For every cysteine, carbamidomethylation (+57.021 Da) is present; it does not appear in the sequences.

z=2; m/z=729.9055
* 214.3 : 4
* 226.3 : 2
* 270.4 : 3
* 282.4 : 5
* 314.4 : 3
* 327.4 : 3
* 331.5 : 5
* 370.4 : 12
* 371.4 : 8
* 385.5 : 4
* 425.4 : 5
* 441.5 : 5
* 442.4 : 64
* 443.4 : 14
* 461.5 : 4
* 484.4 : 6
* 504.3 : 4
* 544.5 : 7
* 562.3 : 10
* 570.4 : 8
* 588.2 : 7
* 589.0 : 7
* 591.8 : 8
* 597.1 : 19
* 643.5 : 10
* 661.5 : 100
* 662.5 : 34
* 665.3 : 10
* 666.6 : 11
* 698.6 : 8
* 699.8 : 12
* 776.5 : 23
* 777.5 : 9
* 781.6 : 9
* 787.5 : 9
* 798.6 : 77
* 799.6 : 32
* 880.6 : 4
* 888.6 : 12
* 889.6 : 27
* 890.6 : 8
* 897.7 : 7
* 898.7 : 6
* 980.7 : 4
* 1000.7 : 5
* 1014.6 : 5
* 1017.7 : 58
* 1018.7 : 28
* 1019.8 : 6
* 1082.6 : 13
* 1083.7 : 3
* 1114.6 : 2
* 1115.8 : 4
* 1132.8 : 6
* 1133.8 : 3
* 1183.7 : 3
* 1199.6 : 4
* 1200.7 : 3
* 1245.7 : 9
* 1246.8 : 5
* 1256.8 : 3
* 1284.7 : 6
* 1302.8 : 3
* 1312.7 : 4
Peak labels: {"214.3": "b2", "327.4": "b3", "331.5": "y6^2", "425.4": "b4-17", "442.4": "b4", "461.5": "y4", "544.5": "y5-18", "562.3": "y5", "570.4": "b5", "661.5": "y6", "662.5": "y6 13C", "666.6": "b6-17", "776.5": "y7", "777.5": "y7 13C", "781.6": "b7-17", "798.6": "b7", "799.6": "b7 13C", "880.6": "b8-17", "889.6": "y8", "890.6": "y8 13C", "897.7": "b8", "980.7": "b9-18", "1000.7": "y9-17", "1017.7": "y9", "1018.7": "y9 13C", "1114.6": "y10-18", "1132.8": "y10", "1133.8": "y10 13C", "1245.7": "y11", "1246.8": "y11 13C", "1256.8": "a12", "1284.7": "b12"}
Suggested sequence: GRIDKLDVTSQAR 0.99
Formula: C60H107N21O21
Precursor mass error: +1.0 ppm
Explained intensity: 72%
Cleavages seen: 9 of 12
Residues whose order the peaks leave open: G1-R2, S10-A12

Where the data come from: Digested with trypsin. Instrument of acquisition: LTQ Orbitrap Velos. Expect fragment mass errors of up to 0.5 m/z.